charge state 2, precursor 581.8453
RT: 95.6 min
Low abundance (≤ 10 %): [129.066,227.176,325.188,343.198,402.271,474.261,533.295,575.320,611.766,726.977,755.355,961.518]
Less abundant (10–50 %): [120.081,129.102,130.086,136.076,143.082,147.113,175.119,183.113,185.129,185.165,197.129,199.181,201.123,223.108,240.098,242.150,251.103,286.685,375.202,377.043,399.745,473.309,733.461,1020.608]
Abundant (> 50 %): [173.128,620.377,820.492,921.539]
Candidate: AAVTSLFAK[Formyl]VK 0.90
Molecular formula: C54H91N13O15
Mass error: +0.2 ppm
Matched intensity: 67%
Protein: Hemoglobin fetal subunit beta (P02081)
Residues: 8-18
Residues the ladder does not order: K9-V10
Assignments: 120.08 immonium F | 129.10 y1-H2O | 130.09 y1-NH3 | 143.08 b2 | 147.11 y1 | 173.13 int(VT-CO) | 183.11 int(VT-H2O) | 201.12 int(VT) | 242.15 b3 | 325.19 b4-H2O | 343.20 b4 | 375.20 int(FAK[Formyl]) | 402.27 y3 | 473.31 y4 | 620.38 y5 | 733.46 y6 | 820.49 y7 | 921.54 y8 | 1020.61 y9

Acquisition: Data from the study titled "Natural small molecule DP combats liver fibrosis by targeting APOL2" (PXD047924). Organism of origin: Homo sapiens. The sample: strain: LX-2; material: hepatic stellate cell lysate (in vitro labeling); comparison: 20 µM DP-PT probe versus 20 µM DP-PT probe plus 100 µM DP. Protein digestion was performed with trypsin. The instrument was Q Exactive, and the fragmentation method was HCD.